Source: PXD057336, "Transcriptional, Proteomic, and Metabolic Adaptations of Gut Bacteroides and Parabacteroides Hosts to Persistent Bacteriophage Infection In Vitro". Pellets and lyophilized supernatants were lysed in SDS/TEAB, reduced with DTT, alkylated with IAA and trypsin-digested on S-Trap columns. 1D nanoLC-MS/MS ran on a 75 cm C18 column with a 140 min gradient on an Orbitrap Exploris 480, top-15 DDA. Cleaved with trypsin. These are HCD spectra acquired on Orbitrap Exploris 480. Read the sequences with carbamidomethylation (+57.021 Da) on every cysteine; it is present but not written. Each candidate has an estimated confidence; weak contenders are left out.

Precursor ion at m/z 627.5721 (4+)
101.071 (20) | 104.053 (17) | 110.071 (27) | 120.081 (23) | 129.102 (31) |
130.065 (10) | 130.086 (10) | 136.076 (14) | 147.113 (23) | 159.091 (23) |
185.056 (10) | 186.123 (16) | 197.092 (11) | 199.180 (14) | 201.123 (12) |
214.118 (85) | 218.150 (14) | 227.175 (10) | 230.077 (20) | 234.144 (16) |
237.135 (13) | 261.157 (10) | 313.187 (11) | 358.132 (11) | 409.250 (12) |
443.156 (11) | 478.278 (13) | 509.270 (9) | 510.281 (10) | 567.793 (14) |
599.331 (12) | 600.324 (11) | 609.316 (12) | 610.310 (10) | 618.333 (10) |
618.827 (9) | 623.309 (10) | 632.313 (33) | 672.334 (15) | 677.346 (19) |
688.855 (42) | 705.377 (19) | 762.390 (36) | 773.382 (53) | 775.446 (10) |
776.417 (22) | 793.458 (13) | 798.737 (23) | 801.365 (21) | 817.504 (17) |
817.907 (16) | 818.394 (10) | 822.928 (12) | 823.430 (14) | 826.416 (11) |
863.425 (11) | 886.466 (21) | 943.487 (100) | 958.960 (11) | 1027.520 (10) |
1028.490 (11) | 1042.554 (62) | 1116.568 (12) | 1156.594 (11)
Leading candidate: LGGLHITTICSTHGPVWTDNISK [99%]
Modifications: only the fixed ones | Calculated mass: 2506.2638 Da | Precursor mass error: -1.8 ppm | Matched intensity: 25% | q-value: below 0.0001 | Neutral mass: 2506.259 Da | Residues whose order the peaks leave open: G2-H5, C10-H13, G14-V16, T18-I21
Fragment matches: 147.113 y1 | 234.144 y2 | 677.346 y6 | 863.425 y7 | 1116.568 y10 | 801.365 y14++ | 958.960 y17++ | 798.737 y22+++ | 478.278 b5 | 793.458 b8 | 822.928 b16++ | 129.102 y1-H2O | 130.086 y1-NH3 | 775.446 b8-H2O | 618.827 b12-H2O++ | 623.309 parent-NH3++++ | 110.071 immonium H | 159.091 immonium W | 823.430 b16++ isotope
Probably mixed in: VNVGLTYTFGGK (2+, m/z 628.33): 214.118 b2 | 261.157 y3 | 313.187 b3 | 509.270 y5 | 672.334 y6 | 773.382 y7 | 886.466 y8 | 943.487 y9 | 1042.554 y10 | 1156.594 y11